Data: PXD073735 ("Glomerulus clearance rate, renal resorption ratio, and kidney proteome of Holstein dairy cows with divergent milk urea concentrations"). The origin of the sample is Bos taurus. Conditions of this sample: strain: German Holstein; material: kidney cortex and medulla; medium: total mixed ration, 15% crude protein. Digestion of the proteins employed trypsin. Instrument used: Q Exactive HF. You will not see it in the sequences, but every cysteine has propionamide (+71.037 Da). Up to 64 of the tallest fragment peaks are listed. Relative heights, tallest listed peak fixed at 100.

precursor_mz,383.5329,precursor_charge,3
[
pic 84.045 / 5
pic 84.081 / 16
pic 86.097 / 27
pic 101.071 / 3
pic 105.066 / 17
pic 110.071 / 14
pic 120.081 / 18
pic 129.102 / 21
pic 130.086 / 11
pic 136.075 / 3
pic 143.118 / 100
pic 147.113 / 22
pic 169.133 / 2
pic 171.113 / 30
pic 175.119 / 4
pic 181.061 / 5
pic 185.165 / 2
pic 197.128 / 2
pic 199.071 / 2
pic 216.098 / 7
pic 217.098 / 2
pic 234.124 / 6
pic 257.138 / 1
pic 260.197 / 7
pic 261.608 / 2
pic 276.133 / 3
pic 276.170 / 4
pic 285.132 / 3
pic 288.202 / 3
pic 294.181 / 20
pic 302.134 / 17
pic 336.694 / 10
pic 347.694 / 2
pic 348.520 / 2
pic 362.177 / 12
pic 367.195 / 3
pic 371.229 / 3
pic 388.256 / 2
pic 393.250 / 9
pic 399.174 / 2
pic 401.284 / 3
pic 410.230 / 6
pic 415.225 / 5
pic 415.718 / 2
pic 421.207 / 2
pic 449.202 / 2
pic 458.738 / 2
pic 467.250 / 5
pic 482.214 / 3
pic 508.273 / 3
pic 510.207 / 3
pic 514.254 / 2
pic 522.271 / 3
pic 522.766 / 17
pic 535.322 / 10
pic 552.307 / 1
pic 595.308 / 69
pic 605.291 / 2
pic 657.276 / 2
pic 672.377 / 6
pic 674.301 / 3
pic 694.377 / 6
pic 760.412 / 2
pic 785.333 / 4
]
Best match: SQNFHFQLK, 99%
Precursor mass error: -0.5 ppm
Explained intensity: 37%
Cleavages seen: 7 of 8
Protein match: Solute carrier family 15 member 2 (SLC15A2, A0ABI0NZN6)
Position in protein: 461-469
Organism: Bos taurus
Observed mass: 1147.577 Da
Order taken from the database: S1-Q2
Fragment ions: immonium L/I (86.097) | y1 (147.113) | y1-H2O (129.102) | immonium F (120.081) | y8-NH3 2+ (522.766) | immonium K-NH3 (84.081) | immonium H (110.071) | y1-NH3 (130.086) | y5 2+ (336.694) | y4 (535.322) | y2 (260.197) | b2 (216.098) | y6 2+ (410.230) | y5 (672.377) | y7 2+ (467.250) | immonium Q-NH3 (84.045) | y3-NH3 (371.229) | immonium Q (101.071) | NFH internal (399.174) | y7-NH3 2+ (458.738) | b2-NH3 (199.071) | y3 (388.256)
Probable co-eluting peptide: AVSDVFK [z=2] - b2 (171.113) | y2 (294.181) | y3 (393.250) | y4 (508.273) | y5 (595.308) | y6 (694.377)